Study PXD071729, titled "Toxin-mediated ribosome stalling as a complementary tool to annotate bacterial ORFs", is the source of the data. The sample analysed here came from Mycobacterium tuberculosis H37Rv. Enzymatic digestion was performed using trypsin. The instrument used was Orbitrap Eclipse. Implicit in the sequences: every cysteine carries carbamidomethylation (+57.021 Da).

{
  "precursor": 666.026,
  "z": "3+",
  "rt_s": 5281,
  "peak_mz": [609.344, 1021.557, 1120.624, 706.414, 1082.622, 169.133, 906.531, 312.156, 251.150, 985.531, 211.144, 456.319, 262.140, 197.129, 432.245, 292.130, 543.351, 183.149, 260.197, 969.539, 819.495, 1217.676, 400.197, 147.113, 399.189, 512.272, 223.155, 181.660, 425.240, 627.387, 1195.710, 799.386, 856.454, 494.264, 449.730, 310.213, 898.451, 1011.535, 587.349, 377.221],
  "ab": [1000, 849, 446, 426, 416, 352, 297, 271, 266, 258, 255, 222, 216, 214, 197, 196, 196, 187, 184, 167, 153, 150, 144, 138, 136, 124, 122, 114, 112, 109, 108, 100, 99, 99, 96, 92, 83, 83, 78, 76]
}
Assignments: y5 = 587.349, y9 = 985.531, b4 = 512.272, b7 = 799.386, b7^2 = 400.197, b8 = 898.451, b8^2 = 449.730, b9 = 1011.535, b4-18 = 494.264
Peptide: RFHATGEVLPDSVVAELR
Confidence: probable
PTMs: none
Calculated monoisotopic mass: 1995.0538 Da
Backbone bonds with an ion: 5 of 17
Organism: Mycobacterium tuberculosis
Observed mass: 1995.056 Da
Order taken from the database: R1-A4, T5-E7, P10-V13, V14-R18
Another precursor seems to contribute: IPVDSIYSPVLK/2 at m/z 665.88, with y1 = 147.113, b2 = 211.144, y2 = 260.197, b3 = 310.213, b4 = 425.240, y4 = 456.319, y5 = 543.351, y6 = 706.414, y7 = 819.495, y8 = 906.531, y9 = 1021.557, y10 = 1120.624, y11 = 1217.676